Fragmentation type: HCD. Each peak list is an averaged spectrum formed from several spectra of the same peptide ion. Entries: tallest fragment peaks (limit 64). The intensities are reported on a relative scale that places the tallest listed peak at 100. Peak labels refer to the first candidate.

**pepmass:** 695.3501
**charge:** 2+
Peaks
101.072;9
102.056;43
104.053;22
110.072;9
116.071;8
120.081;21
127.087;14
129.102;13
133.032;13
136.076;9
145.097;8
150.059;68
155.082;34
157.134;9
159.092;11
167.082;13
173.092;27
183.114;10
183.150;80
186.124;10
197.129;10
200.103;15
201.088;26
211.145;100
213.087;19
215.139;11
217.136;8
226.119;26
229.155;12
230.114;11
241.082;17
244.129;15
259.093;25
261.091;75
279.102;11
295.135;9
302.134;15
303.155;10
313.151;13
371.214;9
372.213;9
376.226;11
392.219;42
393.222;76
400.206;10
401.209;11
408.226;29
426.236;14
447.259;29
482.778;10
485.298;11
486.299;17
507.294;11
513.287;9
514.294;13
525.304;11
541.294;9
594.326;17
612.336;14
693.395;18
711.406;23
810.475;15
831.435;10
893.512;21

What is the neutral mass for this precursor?
1388.686 Da, found by subtracting 1.00728 from the m/z and multiplying the difference by 2.

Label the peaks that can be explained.
y1 (150.059); y2 (279.102); b2 (197.129); b5 (525.304); b6 (612.336); b7 (711.406); b8 (810.475); y2-H2O (261.091); b5-H2O (507.294); b6-H2O (594.326); b7-H2O (693.395); b9-H2O (893.512); TAE internal (302.134); PQS internal (313.151); VTAE internal (401.209); PQSI internal (426.236); imm(Q) (101.072); imm(E) (102.056); imm(M) (104.053)

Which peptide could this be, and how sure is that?
VPQSISVVTAEEM
Est. probability: 99%

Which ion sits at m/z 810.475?
m/z 810.475 is due to b8, that is, the first 8 residues (VPQSISVV), charge 1+.